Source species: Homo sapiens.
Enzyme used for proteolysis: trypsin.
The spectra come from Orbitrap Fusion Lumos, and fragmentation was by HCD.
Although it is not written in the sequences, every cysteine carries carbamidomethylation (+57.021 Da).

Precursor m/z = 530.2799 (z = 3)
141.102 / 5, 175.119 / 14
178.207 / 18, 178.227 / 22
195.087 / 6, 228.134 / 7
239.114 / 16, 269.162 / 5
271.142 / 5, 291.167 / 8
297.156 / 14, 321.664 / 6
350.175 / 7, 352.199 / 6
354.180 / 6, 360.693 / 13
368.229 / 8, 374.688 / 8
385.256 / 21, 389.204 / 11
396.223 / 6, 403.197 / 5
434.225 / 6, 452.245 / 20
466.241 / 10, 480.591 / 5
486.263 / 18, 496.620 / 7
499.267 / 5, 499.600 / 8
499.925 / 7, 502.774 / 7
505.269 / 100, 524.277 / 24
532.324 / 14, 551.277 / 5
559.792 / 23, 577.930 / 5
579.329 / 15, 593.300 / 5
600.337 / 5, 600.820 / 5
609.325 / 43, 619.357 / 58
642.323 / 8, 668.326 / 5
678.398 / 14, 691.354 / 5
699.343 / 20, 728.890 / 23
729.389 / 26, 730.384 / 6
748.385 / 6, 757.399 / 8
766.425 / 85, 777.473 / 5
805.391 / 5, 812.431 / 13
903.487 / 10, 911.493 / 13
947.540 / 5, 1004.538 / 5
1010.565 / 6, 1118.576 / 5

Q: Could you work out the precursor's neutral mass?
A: With 1.00728 as the proton mass, (m/z − 1.00728) × 3 = 1587.818 Da.

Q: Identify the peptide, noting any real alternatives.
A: EK(+114.04)VNTHFSFPLR, firm

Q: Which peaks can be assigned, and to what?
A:
* 175.12 = y1+
* 239.11 = internal TH
* 354.18 = b2-H2O+
* 368.23 = y3-NH3+
* 385.26 = y3+
* 403.20 = b6-H2O++
* 452.25 = y7++
* 502.77 = y8++
* 524.28 = precursor-H2O+++
* 532.32 = y4+
* 551.28 = y9-NH3++
* 559.79 = y9++
* 600.82 = y10-NH3++
* 609.33 = y10++
* 619.36 = y5+
* 699.34 = b11-NH3++
* 730.38 = y11++
* 766.43 = y6+
* 805.39 = b6-H2O+
* 903.49 = y7+
* 1004.54 = y8+
* 1118.58 = y9+

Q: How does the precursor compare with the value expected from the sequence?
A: Theoretical m/z 530.2792; mass error +1.3 ppm.

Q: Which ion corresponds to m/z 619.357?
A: It is y5+ at m/z 619.357: the last 5 residues (SFPLR), charge 1+.

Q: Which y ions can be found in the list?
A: y1, y3, y4, y5, y6, y7, y8, y9, y10 and y11.

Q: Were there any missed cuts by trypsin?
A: No site was missed.